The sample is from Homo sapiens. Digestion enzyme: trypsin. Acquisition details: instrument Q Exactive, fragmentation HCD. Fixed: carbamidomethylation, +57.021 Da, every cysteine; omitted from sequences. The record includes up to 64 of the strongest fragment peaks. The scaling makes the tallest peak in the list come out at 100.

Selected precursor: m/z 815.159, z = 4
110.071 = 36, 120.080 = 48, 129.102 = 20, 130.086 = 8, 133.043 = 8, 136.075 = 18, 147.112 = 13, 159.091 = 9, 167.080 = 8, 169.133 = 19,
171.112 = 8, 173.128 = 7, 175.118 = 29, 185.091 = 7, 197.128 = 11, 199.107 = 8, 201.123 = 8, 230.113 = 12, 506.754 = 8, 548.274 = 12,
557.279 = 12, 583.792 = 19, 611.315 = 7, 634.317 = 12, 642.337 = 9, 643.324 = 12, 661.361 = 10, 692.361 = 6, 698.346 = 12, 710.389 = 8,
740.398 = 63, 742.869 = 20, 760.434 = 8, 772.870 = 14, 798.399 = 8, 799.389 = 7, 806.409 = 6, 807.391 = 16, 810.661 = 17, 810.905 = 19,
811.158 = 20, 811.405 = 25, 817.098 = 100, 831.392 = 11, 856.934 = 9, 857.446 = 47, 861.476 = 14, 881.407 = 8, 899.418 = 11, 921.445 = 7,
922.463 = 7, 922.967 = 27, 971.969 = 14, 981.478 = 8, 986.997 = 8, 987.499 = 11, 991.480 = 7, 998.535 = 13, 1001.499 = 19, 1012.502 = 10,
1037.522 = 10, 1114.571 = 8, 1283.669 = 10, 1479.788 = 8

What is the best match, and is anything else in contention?
TPVANQSSNLTATQMSFPVQ[+0.9840]GVHTVAQTVSR
Probability: 95%

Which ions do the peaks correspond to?
Imm-H at 110.071, Imm-F at 120.080, int PV-28 at 169.133, a2 at 171.112, int TV-28 at 173.128, y1 at 175.118, int PV at 197.128, b2 at 199.107, int TV at 201.123, int TQ at 230.113, b6 at 611.315, y12^2 at 642.337, y6 at 661.361, b7 at 698.346, y14^2 at 740.398, y7 at 760.434, prec-18^4 at 810.661, prec-17^4 at 810.905, prec-17^4 isotope at 811.158, prec-17^4 2nd isotope at 811.405, y16^2 at 857.446, y8 at 861.476, b9-18 at 881.407, b9 at 899.418, y17^2 at 922.967, y18^2 at 986.997, y18^2 isotope at 987.499, y9 at 998.535, b10 at 1012.502, y19^2 at 1037.522, y12 at 1283.669, y14 at 1479.788

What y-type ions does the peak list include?
y1, y6, y7, y8, y9, y12, y14, y16, y17, y18 and y19.